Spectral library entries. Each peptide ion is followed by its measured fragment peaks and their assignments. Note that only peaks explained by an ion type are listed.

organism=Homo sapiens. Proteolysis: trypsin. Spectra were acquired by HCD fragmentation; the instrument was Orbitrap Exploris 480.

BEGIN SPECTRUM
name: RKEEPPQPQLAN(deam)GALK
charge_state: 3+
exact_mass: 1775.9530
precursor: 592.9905
        Mass        Abund   annotation
     129.103           31        y1-18
     130.087            7        y1-17
     147.113           21           y1
     260.197            9           y2
     311.669            8      b5-18^2
     320.674           57         b5^2
     369.200           46         b6^2
     388.255           21           y4
     424.718           15      b7-17^2
     433.232           38         b7^2
     456.762           21         y9^2
     503.276           11           y5
     515.289            6           a4
     525.270           20        b4-18
     537.270            6      b9-17^2
     543.285           33           b4
     574.316           18           y6
     640.340           14           b5
     687.410           34           y7
     695.349            9        b12^2
     815.461           10           y8
     837.455           13           a7
     865.453           42           b7
     912.513          100           y9
    1023.541            7       y10-17
END SPECTRUM
Estimated probability: 0.99

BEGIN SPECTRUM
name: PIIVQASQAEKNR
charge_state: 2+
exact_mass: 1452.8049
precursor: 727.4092
        Mass        Abund   annotation
     175.119            8           y1
     183.149           69           a2
     185.164            7    int IV-28
     199.180            4    int II-28
     211.144          100           b2
     213.160            4       int IV
     227.176            3       int II
     228.135            4       int VQ
     289.162            4           y2
     299.173            2      int VQA
     324.228           54           b3
     341.219            4      int IVQ
     395.302            7           a4
     417.257            8           y3
     423.296           14           b4
     507.260            3      y9-18^2
     507.752            6      y9-17^2
     516.263            6         y9^2
     546.300            5           y4
     551.354            6           b5
     565.799           11        y10^2
     613.833            3     y11-17^2
     617.335           10           y5
     622.338           19        y11^2
     678.888            5        y12^2
     718.408            2    prec-18^2
     718.896            4    prec-17^2
     745.398            8           y6
     815.395            2        y7-17
     832.426           38           y7
     885.458            3        y8-18
     886.443            4        y8-17
     903.463           56           y8
    1013.509            6        y9-18
    1014.498           14        y9-17
    1031.521           82           y9
    1113.564            6       y10-17
    1130.590           76          y10
    1226.646            5       y11-17
    1243.674           44          y11
    1356.761            4          y12
END SPECTRUM
Estimated probability: 0.99